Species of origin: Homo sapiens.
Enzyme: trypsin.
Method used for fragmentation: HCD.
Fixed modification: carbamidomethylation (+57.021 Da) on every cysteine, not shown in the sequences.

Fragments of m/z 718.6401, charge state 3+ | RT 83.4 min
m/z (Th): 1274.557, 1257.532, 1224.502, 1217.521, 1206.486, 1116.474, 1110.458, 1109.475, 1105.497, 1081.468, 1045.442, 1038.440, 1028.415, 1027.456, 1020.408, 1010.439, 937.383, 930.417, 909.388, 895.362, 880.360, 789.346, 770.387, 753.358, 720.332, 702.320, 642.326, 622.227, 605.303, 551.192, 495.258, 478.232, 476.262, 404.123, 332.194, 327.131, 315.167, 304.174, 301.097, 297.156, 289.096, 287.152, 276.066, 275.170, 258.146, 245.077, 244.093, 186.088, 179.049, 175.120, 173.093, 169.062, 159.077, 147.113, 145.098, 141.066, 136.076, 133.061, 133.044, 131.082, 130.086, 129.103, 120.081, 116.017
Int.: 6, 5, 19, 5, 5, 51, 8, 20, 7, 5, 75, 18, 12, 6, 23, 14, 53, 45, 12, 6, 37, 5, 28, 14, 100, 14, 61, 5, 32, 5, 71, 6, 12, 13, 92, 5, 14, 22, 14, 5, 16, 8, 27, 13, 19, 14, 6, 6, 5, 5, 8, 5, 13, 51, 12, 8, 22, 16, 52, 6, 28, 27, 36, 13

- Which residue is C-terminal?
  Lysine (K).

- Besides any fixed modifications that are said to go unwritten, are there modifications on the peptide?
  No.

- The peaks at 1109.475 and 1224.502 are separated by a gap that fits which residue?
  The gap equals 115.027 and corresponds to aspartate (D), which has a residue mass of 115.027.

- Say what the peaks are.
  y1+ +K 147.113
y2+ +Q 275.170
y3+ +G 332.194
y4+ +Y 495.258
y5+ +F 642.326
y6+ +Q 770.387
y7+ +C 930.417
y8+ +D 1045.442
y9+ +A 1116.474
y10+ +T 1217.521
y11+ +G 1274.557
b2+ +FR 304.174
b4+ +AT 476.262
b5+ +E 605.303
b6+ +D 720.332
b7+ +C 880.360
b8+ +G 937.383
b9+ +T 1038.440
b10+ +A 1109.475
b11+ +D 1224.502
y1-H2O+ 129.103
y1-NH3+ 130.086
y2-NH3+ 258.146
y3-NH3+ 315.167
y4-NH3+ 478.232
y6-NH3+ 753.358
y8-NH3+ 1028.415
y11-NH3+ 1257.532
b2-NH3+ 287.152
b6-H2O+ 702.320
b9-H2O+ 1020.408
b11-H2O+ 1206.486
a8+ 909.388
a9+ 1010.439
a10+ 1081.468
GT-CO internal 131.082
GT-H2O internal 141.066
AT-CO internal 145.098
GT internal 159.077
AT internal 173.093
GQ internal 186.088
ED internal 245.077
DC internal 276.066
CQ internal 289.096
DCQ internal 404.123
DCQF internal 551.192
immonium F 120.081
immonium C(cam) 133.044
immonium Y 136.076

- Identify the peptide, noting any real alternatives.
  FRATEDCGTADCQFYGQK
Confidence: near certain, 99%

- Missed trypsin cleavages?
  1 missed: after R2.